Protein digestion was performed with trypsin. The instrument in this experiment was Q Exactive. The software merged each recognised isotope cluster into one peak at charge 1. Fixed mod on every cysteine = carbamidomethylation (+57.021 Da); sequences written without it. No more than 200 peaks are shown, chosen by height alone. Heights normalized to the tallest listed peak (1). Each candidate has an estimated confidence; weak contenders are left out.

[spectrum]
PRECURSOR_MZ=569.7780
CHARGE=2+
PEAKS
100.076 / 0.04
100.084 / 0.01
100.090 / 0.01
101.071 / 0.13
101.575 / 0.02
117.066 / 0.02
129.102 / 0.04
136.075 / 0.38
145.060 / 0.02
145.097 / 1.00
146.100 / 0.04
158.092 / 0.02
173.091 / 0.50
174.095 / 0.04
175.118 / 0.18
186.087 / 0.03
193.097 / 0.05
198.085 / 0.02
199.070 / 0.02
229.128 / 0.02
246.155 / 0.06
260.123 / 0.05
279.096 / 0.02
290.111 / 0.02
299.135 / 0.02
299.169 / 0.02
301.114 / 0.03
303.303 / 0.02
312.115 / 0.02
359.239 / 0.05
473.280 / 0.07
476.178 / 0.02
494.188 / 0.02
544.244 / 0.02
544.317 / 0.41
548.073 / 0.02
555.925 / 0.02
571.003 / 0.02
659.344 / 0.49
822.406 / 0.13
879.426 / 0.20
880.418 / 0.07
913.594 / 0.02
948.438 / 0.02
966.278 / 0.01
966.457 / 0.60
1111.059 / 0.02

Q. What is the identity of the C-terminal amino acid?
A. Arginine, written R.

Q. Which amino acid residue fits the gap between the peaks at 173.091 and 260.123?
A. They sit 87.032 apart, and that matches serine (S) (residue mass 87.032).

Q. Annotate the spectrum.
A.
ion	m/z
int. SG-CO	117.066
imm(Y)	136.075
int. SG	145.060
a2	145.097
a2+i	146.100
y1-NH3	158.092
b2	173.091
b2+i	174.095
y1	175.118
int. AN	186.087
y2-NH3	229.128
y2	246.155
b3	260.123
int. YD	279.096
b4-H2O	299.135
int. ANI	299.169
int. DAN	301.114
y3	359.239
y4	473.280
y5	544.317
y6	659.344
y7	822.406
y8	879.426
y9	966.457

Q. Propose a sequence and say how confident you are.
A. TASGYDANIAR
Assignment confidence: 0.99

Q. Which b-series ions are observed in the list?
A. b2 and b3.

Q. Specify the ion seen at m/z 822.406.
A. The ion y7 gives the peak at m/z 822.406; it corresponds to the last 7 residues (YDANIAR), charge 1+.